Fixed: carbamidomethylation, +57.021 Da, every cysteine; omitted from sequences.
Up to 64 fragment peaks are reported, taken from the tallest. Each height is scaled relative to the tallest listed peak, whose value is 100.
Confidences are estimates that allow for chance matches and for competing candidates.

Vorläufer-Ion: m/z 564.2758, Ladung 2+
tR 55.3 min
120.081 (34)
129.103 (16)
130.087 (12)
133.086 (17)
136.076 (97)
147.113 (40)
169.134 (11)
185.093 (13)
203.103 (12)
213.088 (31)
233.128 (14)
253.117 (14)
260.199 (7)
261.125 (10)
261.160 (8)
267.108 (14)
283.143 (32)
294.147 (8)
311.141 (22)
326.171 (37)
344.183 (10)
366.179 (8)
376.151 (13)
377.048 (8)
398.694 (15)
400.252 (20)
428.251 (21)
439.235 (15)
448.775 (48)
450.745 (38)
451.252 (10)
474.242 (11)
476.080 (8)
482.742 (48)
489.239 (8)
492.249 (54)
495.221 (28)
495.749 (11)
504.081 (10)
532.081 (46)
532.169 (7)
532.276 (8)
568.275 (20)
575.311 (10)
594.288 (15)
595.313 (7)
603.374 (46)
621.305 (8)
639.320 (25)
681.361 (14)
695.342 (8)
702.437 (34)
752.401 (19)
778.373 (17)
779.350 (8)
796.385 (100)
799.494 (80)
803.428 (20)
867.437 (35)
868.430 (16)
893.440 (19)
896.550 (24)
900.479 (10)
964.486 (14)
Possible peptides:
#1 YPDLFPTM(ox)K (prob. 0.99)
PTMs: oxidation on M8
Monoisotopic mass: 1126.5369 Da
Backbone bonds with an ion: 7 of 8
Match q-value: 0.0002
Observed mass: 1126.537 Da
Stretches of unproven order: P6-T7
Explained peaks:
120.081 (34) "imm. F"
129.103 (16) "y1-H2O"
130.087 (12) "y1-NH3"
133.086 (17) "?"
136.076 (97) "imm. Y"
147.113 (40) "y1"
169.134 (11) "?"
185.093 (13) "?"
203.103 (12) "?"
213.088 (31) "?"
233.128 (14) "a2"
253.117 (14) "?"
260.199 (7) "?"
261.125 (10) "b2"
261.160 (8) "?"
267.108 (14) "?"
283.143 (32) "?"
294.147 (8) "y2"
311.141 (22) "?"
326.171 (37) "int. PDL"
344.183 (10) "?"
366.179 (8) "?"
376.151 (13) "b3"
377.048 (8) "?"
398.694 (15) "?"
400.252 (20) "?"
428.251 (21) "y4-CH4SO"
439.235 (15) "?"
448.775 (48) "?"
450.745 (38) "y8-CH4SO++"
451.252 (10) "?"
474.242 (11) "y4-H2O"
476.080 (8) "?"
482.742 (48) "y8++"
489.239 (8) "b4"
492.249 (54) "y4"
495.221 (28) "?"
495.749 (11) "?"
504.081 (10) "?"
532.081 (46) "?"
532.169 (7) "?"
532.276 (8) "precursor-CH4SO++"
568.275 (20) "?"
575.311 (10) "?"
594.288 (15) "?"
595.313 (7) "?"
603.374 (46) "?"
621.305 (8) "y5-H2O"
639.320 (25) "y5"
681.361 (14) "?"
695.342 (8) "?"
702.437 (34) "?"
752.401 (19) "y6"
778.373 (17) "?"
779.350 (8) "?"
796.385 (100) "?"
799.494 (80) "?"
803.428 (20) "y7-CH4SO"
867.437 (35) "y7"
868.430 (16) "?"
893.440 (19) "?"
896.550 (24) "?"
900.479 (10) "y8-CH4SO"
964.486 (14) "y8"
Likely also present: TTVHELDPPVLETIK [z=3] - b2 (203.103), y2 (260.199), b5 (568.275), y5 (603.374), b6 (681.361), y6 (702.437), b7 (796.385), y7 (799.494), b8 (893.440), y8 (896.550)

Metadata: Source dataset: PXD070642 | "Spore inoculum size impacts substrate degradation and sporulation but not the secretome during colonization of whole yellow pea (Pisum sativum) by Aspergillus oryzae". Organisms in this study: Lathyrus oleraceus and Aspergillus oryzae RIB40. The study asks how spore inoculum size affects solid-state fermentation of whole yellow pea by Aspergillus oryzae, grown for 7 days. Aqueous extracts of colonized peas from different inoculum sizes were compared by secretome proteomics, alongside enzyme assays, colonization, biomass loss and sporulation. Experimental condition: material: aqueous extract of colonized pea; time: 7 days; medium: whole yellow pea (solid-state fermentation). The sample was digested using trypsin. Instrument of acquisition: Orbitrap Exploris 480.